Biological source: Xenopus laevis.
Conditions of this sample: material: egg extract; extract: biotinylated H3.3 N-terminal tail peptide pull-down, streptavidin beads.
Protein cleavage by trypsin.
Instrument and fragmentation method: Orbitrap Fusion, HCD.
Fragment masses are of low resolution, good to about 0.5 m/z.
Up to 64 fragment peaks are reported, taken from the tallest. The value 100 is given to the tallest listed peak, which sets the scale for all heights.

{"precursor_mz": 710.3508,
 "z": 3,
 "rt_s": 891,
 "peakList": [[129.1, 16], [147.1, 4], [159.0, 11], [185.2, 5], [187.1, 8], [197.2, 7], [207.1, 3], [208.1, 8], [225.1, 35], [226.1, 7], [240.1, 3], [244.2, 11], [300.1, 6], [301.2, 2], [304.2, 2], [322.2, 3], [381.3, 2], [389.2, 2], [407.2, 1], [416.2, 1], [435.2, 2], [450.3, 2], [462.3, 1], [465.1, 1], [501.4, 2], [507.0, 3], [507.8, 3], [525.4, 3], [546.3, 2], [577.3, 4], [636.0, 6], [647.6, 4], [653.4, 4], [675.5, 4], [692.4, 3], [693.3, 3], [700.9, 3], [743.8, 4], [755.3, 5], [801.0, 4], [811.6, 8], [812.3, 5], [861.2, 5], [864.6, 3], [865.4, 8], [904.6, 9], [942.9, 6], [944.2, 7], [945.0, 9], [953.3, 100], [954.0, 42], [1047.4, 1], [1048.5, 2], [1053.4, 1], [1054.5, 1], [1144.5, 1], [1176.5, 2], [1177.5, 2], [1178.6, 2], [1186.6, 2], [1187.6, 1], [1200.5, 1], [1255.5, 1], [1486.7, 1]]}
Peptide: SHPSVIQSNESEEVRQFR 99%
Mass error: +0.4 ppm; Precursor neutral mass: 2128.031 Da; Order not fixed by the main ion series: S1-H2, P3-S4, I6-S8, N9-R18
Annotation:
197.2 → a_2
207.1 → b_2-H2O
225.1 → b_2
636.0 → y_16³⁺
647.6 → y_10²⁺
811.6 → y_13²⁺
861.2 → y_14²⁺
904.6 → y_15²⁺ or b_16²⁺
953.3 → y_16²⁺